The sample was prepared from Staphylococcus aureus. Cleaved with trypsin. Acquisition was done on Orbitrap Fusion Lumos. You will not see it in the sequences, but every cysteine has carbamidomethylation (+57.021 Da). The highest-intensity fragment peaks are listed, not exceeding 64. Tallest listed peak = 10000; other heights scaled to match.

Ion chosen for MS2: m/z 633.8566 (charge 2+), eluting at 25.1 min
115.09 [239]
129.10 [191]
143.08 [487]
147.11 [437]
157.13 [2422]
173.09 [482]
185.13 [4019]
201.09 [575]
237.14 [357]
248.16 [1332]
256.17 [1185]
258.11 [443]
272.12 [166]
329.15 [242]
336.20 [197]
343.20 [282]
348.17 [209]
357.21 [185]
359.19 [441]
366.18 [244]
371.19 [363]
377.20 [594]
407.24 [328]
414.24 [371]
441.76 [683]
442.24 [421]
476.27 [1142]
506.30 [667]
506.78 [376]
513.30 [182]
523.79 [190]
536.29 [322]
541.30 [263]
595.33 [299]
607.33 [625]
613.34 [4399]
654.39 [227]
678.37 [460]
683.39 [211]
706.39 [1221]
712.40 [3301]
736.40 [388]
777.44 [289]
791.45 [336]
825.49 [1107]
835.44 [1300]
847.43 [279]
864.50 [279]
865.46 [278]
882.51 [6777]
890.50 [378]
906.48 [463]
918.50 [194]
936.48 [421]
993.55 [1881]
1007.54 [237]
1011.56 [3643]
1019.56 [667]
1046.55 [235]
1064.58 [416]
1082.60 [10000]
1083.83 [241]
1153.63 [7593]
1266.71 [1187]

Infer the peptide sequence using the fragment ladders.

The precursor, m/z 633.8566 with charge state 2+, has neutral mass 1265.699 Da.

Beginning at water plus a proton (19.018), read the y ions from the C-terminus:
y1 147.11: +128.09 = K
y2 248.16: +101.05 = T
y3 377.20: +129.04 = E
y4 476.27: +99.07 = V
y5 613.34: +137.07 = H
y6 712.40: +99.06 = V
y7 825.49: +113.09 = L/I
y8 882.51: +57.02 = G
y9 1011.56: +129.05 = E
y10 1082.60: +71.04 = A
y11 1153.63: +71.03 = A
From the last y ion to the whole peptide (MH+): 113.08 = L/I

b series from the N-terminal end, starting value H+ (1.007):
b2 185.13: +184.12 = a gap consistent with A + L/I
b3 256.17: +71.04 = A
b? 442.24: +186.07 = a gap consistent with W, or A + D, or E + G
b? 654.39: +212.15 = a gap consistent with L/I + V
b? 791.45: +137.06 = H
b? 1019.56: +228.11 = a gap consistent with D + L/I, or E + V, or M + P
Between the last b ion and the whole peptide (MH+ - H2O): 229.14 = a gap consistent with K + T

The matched peptide reads IAAEGLVHVETK and has a calculated mass of 1265.698 Da. The mass differences alone cannot distinguish L from I.

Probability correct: 0.99
Fragment ions: 1082.60 [y10], 1153.63 [y11], 882.51 [y8], 613.34 [y5], 185.13 [b2], 1011.56 [y9], 712.40 [y6], 157.13 [a2], 993.55 [y9-H2O], 248.16 [y2], 1266.71 [precursor], 256.17 [b3], 476.27 [y4], 825.49 [y7], 441.76 [y8^2+], 1019.56 [b10], 377.20 [y3], 201.09 [internal AE], 143.08 [internal AA], 173.09 [internal AE-CO], 258.11 [internal AEG], 359.19 [y3-H2O], 147.11 [y1], 442.24 [b5], 1064.58 [y10-H2O], 414.24 [a5], 237.14 [internal VH], 791.45 [b8], 407.24 [internal GLVH], 595.33 [y5-H2O], 864.50 [y8-H2O], 366.18 [internal HVE], 329.15 [internal AAEG], 115.09 [internal AA-CO], 654.39 [b7], 348.17 [internal HVE-H2O], 129.10 [y1-H2O]